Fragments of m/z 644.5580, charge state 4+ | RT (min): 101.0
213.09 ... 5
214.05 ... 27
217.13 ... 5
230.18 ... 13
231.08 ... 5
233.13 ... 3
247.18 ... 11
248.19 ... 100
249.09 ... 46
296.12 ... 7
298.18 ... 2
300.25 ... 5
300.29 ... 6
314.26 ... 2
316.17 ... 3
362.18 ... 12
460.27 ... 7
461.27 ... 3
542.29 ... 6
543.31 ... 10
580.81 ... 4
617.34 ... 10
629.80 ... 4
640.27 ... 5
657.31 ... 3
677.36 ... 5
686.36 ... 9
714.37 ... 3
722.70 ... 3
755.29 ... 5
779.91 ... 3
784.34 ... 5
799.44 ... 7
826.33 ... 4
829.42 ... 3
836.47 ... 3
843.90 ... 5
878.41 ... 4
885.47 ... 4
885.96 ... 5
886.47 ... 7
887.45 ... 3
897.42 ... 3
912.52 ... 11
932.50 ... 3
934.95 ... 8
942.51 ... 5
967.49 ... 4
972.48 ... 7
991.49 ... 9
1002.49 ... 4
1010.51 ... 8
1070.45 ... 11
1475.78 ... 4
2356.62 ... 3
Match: TM(ox)IIS(ph)PER(+6)LDPFADGGK(+4)T(ph)PDPK(+4)
Posterior probability: 90%
PTMs: oxidation on M2, phosphorylation on S5, a heavy SILAC label on R8, a SILAC label on K17, phosphorylation on T18 and a SILAC label on K22 | Explained intensity: 52% | From protein: Splicing factor 3B subunit 1 (SF3B1, O75533) | Protein positions: 125-146 | Taxon: Homo sapiens | Precursor neutral mass: 2574.203 Da | Order not shown by the fragments: T1-M2, I4-S5, P6-D10, P11-A13, G15-T18, P19-D20, P21-K22
What each peak is:
248.19 y2
460.27 y4
887.45 y8
1002.49 y9
967.49 y17++
249.09 b2
362.18 b3
629.80 b10++
230.18 y2-H2O
543.31 y5-H3PO4
231.08 b2-H2O
298.18 b3-CH4SO
932.50 b8-H3PO4
580.81 b10-H3PO4++
1475.78 b13-H3PO4
213.09 int(DP)
316.17 int(PFA)
617.34 int(PER(+6)LD)

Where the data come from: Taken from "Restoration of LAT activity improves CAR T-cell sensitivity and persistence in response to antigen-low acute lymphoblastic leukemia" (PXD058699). Sample origin: Homo sapiens. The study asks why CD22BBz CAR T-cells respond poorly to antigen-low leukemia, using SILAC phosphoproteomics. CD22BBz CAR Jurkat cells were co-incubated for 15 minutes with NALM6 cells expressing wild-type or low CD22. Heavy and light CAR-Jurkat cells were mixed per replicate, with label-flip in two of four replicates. Sample conditions: strain: Jurkat (CD22BBz CAR clone) co-incubated with NALM6; material: cells; time: 15 min co-incubation; extract: phosphopeptides (TiO2 and Fe-NTA enrichment); fraction: high pH fraction 5. Proteins were proteolysed with trypsin. Setup: Q Exactive HF-X, HCD.